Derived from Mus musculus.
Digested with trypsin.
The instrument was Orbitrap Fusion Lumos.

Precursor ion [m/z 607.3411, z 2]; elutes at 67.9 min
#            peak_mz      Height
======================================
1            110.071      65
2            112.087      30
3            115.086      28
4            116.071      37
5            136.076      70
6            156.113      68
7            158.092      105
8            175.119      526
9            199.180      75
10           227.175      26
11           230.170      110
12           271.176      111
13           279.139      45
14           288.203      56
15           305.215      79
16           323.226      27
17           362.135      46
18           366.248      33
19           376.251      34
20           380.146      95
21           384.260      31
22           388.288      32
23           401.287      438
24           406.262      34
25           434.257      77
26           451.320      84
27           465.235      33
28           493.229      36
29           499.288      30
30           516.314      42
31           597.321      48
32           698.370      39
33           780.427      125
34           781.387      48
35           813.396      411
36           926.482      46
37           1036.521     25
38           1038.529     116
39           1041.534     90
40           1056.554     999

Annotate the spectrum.
112.087 R-NH3 immonium, 136.076 Y immonium, 158.092 y1-NH3, 175.119 y1, 199.180 int II-CO, 227.175 int II, 271.176 y2-NH3, 288.203 y2, 305.215 intact tag, 362.135 int YTD-H2O, 380.146 int YTD, 384.260 y3-NH3, 401.287 y3, 406.262 a1, 434.257 b1, 493.229 int YTDI, 499.288 y4-NH3, 516.314 y4, 597.321 b2, 698.370 b3, 780.427 y6, 813.396 b4, 926.482 b5

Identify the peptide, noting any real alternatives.
[+304.2071]-EYTDIIR (0.99)

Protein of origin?
Ubiquitin-conjugating enzyme E2 R1 (Cdc34, Q8CFI2), residues 160 to 166; the same sequence is also encoded elsewhere (other genes: 1).

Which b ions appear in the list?
b1, b2, b3, b4 and b5.

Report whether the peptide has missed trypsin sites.
Zero.

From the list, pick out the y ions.
y1, y2, y3, y4 and y6.